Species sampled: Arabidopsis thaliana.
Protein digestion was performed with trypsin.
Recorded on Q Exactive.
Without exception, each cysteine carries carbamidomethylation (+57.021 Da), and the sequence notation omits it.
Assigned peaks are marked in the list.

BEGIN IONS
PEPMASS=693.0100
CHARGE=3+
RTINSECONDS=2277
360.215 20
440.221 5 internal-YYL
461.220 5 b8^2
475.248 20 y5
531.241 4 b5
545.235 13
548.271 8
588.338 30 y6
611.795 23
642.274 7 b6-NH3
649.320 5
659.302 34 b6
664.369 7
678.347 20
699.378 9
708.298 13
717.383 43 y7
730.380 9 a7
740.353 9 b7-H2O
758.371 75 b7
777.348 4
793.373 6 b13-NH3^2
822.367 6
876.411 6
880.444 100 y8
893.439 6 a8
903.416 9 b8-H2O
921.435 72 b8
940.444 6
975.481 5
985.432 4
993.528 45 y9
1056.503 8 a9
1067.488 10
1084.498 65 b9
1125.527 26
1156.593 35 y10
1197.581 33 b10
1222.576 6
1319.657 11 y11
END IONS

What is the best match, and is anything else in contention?
KDETGQVYYLYEIDGVGK, 99%

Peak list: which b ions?
b5, b6, b7, b8, b9 and b10.

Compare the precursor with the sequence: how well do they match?
We calculate m/z 693.0090, so the error is +1.5 ppm.

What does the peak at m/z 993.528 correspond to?
The peak at m/z 993.528 is the ion y9, which here means the last 9 residues (LYEIDGVGK), charge 1+.

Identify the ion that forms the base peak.
Ion y8 is the peak at m/z 880.444: the last 8 residues (YEIDGVGK), charge 1+.